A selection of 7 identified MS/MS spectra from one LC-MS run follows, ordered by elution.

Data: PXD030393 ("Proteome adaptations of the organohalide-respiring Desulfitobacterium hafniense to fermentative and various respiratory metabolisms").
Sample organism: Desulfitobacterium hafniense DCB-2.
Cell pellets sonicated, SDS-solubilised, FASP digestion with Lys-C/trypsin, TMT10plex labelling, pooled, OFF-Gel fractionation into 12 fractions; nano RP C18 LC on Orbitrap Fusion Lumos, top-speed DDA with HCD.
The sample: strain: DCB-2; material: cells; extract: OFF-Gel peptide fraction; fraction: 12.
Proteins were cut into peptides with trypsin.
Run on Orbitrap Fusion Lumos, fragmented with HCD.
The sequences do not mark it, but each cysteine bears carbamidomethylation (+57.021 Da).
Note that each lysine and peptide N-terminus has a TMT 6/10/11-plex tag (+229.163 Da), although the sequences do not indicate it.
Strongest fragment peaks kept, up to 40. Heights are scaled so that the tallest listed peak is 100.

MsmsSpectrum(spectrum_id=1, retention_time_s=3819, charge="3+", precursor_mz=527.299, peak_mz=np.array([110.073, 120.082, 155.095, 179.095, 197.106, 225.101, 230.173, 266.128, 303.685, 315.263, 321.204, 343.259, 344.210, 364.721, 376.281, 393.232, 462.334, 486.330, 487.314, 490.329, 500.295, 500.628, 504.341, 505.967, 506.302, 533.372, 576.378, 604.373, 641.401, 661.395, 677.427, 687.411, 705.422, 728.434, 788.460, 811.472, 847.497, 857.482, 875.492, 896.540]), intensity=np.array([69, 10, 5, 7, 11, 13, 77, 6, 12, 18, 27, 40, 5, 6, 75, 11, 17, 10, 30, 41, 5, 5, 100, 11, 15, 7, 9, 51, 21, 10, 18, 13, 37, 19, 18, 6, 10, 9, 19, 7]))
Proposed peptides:
1. LFNTM[Oxidation]SHQK - firm, 99%
Bonds covered: 8 of 8
Organism: Desulfitobacterium hafniense
Order not shown by the fragments: none
Fragment annotation: {"376.281": "y1", "504.341": "y2", "641.401": "y3", "321.204": "y3(2+)", "728.434": "y4", "364.721": "y4(2+)", "343.259": "b1", "490.329": "b2", "604.373": "b3", "705.422": "b4", "486.330": "y2-18", "487.314": "y2-17", "811.472": "y5-64", "687.411": "b4-18", "788.460": "b5-64", "875.492": "b6-64", "315.263": "a1", "462.334": "a2", "576.378": "a3", "677.427": "a4", "505.967": "p-64(3+)", "197.106": "int SH-28", "225.101": "int SH", "266.128": "int HQ", "110.073": "imm(H)", "120.082": "imm(F)", "230.173": "tag ion", "506.302": "p-64(3+) 13C"}

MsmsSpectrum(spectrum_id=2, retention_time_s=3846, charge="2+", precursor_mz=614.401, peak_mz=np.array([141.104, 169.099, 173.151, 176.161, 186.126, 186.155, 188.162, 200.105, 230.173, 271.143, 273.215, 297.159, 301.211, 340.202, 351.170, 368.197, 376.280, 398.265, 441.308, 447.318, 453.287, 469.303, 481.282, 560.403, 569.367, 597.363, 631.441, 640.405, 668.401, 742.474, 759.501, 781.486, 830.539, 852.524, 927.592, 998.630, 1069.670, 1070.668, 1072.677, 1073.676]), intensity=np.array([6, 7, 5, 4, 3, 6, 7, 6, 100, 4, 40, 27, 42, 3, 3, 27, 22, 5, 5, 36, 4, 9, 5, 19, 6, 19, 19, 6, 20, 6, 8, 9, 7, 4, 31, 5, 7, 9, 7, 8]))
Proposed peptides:
1. APAQAIAK - firm, 99%
Bonds covered: 7 of 7
Organism: Desulfitobacterium hafniense
Order not shown by the fragments: none
Fragment annotation: {"376.280": "y1", "447.318": "y2", "560.403": "y3", "631.441": "y4", "759.501": "y5", "830.539": "y6", "927.592": "y7", "301.211": "b1", "398.265": "b2", "469.303": "b3", "597.363": "b4", "668.401": "b5", "781.486": "b6", "852.524": "b7", "742.474": "y5-17", "273.215": "a1", "441.308": "a3", "569.367": "a4", "640.405": "a5", "141.104": "int PA-28", "169.099": "int PA", "200.105": "int AQ", "271.143": "int AQA", "297.159": "int PAQ", "368.197": "int PAQA", "481.282": "int PAQAI", "230.173": "tag ion"}

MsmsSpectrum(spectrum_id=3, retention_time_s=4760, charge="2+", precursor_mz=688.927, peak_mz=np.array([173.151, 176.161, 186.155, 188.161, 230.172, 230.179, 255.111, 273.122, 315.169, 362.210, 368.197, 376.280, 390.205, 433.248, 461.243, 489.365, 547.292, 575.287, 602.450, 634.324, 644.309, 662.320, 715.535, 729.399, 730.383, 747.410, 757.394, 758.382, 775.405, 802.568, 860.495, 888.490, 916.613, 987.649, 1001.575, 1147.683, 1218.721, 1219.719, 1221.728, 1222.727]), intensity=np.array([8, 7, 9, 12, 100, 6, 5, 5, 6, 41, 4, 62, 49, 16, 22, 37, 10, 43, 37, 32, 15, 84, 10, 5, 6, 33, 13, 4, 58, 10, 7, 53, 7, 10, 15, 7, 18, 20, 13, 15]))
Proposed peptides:
1. CANSILIK - firm, 99%
Bonds covered: 7 of 7
Organism: Desulfitobacterium hafniense
Order not shown by the fragments: none
Fragment annotation: {"376.280": "y1", "489.365": "y2", "602.450": "y3", "715.535": "y4", "802.568": "y5", "916.613": "y6", "987.649": "y7", "390.205": "b1", "461.243": "b2", "575.287": "b3", "662.320": "b4", "775.405": "b5", "888.490": "b6", "1001.575": "b7", "644.309": "b4-18", "757.394": "b5-18", "758.382": "b5-17", "362.210": "a1", "433.248": "a2", "547.292": "a3", "634.324": "a4", "747.410": "a5", "860.495": "a6", "255.111": "int ANS-18", "273.122": "int ANS", "315.169": "int NSI", "230.172": "tag ion"}

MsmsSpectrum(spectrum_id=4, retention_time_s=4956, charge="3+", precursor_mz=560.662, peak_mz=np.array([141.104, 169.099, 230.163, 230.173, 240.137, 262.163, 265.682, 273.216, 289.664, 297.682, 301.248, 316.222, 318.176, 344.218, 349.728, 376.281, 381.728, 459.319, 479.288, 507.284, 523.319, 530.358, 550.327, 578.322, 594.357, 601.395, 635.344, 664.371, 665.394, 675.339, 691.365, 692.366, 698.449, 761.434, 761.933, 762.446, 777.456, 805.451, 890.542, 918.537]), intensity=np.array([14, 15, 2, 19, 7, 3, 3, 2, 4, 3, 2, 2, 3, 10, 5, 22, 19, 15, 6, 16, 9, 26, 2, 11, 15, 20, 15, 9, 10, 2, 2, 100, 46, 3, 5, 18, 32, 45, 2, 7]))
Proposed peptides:
1. NYAGGIIPAAM[Oxidation]K - firm, 99%
Bonds covered: 11 of 11
Organism: Desulfitobacterium hafniense
Order not shown by the fragments: none
Fragment annotation: {"376.281": "y1", "523.319": "y2", "262.163": "y2(2+)", "594.357": "y3", "297.682": "y3(2+)", "665.394": "y4", "762.446": "y5", "381.728": "y5(2+)", "344.218": "b1", "507.284": "b2", "578.322": "b3", "635.344": "b4", "692.366": "b5", "805.451": "b6", "918.537": "b7", "459.319": "y2-64", "230.163": "y2-64(2+)", "530.358": "y3-64", "265.682": "y3-64(2+)", "601.395": "y4-64", "698.449": "y5-64", "349.728": "y5-64(2+)", "675.339": "b5-17", "316.222": "a1", "479.288": "a2", "550.327": "a3", "664.371": "a5", "777.456": "a6", "890.542": "a7", "141.104": "int PA-28", "169.099": "int PA", "240.137": "int PAA", "230.173": "tag ion"}

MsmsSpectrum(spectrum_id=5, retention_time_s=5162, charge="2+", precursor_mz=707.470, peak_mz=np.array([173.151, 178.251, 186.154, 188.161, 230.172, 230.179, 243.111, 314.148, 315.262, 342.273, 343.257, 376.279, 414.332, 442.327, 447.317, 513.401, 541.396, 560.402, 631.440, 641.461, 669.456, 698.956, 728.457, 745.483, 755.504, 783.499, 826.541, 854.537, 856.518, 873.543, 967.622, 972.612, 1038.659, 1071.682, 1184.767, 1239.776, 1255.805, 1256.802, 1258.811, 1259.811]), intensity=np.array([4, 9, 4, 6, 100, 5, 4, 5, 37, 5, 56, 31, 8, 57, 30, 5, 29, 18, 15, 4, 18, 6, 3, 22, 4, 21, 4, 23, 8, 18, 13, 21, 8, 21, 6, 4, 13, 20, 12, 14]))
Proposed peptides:
1. IVVQNALAK - firm, 99%
Bonds covered: 8 of 8
Organism: Desulfitobacterium hafniense
Order not shown by the fragments: none
Fragment annotation: {"376.279": "y1", "447.317": "y2", "560.402": "y3", "631.440": "y4", "745.483": "y5", "873.543": "y6", "972.612": "y7", "1071.682": "y8", "343.257": "b1", "442.327": "b2", "541.396": "b3", "669.456": "b4", "783.499": "b5", "854.537": "b6", "967.622": "b7", "1038.659": "b8", "728.457": "y5-17", "856.518": "y6-17", "315.262": "a1", "414.332": "a2", "513.401": "a3", "641.461": "a4", "755.504": "a5", "826.541": "a6", "698.956": "p-17(2+)", "243.111": "int QN", "314.148": "int QNA", "230.172": "tag ion"}

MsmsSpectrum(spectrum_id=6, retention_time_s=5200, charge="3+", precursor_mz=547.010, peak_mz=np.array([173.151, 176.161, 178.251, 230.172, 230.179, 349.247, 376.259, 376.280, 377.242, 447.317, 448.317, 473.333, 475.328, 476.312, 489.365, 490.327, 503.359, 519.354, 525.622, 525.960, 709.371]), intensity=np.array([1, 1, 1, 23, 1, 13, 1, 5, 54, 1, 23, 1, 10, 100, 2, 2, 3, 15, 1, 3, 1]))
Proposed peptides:
1. RVYELPYLK - good, 90%
Bonds covered: 2 of 8
Organism: Desulfitobacterium hafniense
Order not shown by the fragments: R1-Y7
Fragment annotation: {"376.280": "y1", "489.365": "y2", "230.172": "tag ion"}

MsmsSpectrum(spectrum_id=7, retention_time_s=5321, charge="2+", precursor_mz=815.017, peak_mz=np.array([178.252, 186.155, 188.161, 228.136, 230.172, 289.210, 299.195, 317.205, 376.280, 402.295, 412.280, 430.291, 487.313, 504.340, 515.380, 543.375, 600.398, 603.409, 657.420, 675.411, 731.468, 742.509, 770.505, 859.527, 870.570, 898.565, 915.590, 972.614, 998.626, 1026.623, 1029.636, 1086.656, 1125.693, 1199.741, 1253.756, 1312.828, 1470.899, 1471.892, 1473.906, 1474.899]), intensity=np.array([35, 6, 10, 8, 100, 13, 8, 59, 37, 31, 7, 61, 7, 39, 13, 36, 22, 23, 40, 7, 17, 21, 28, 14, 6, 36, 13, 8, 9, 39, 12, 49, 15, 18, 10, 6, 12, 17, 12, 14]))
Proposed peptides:
1. SLIGGLQQVQK - firm, 99%
Bonds covered: 10 of 10
Organism: Desulfitobacterium hafniense
Order not shown by the fragments: none
Fragment annotation: {"376.280": "y1", "504.340": "y2", "603.409": "y3", "731.468": "y4", "859.527": "y5", "972.614": "y6", "1029.636": "y7", "1086.656": "y8", "1199.741": "y9", "1312.828": "y10", "317.205": "b1", "430.291": "b2", "543.375": "b3", "600.398": "b4", "657.420": "b5", "770.505": "b6", "898.565": "b7", "1026.623": "b8", "1125.693": "b9", "1253.756": "b10", "487.313": "y2-17", "412.280": "b2-18", "289.210": "a1", "402.295": "a2", "515.380": "a3", "742.509": "a6", "870.570": "a7", "998.626": "a8", "228.136": "int QV", "230.172": "tag ion"}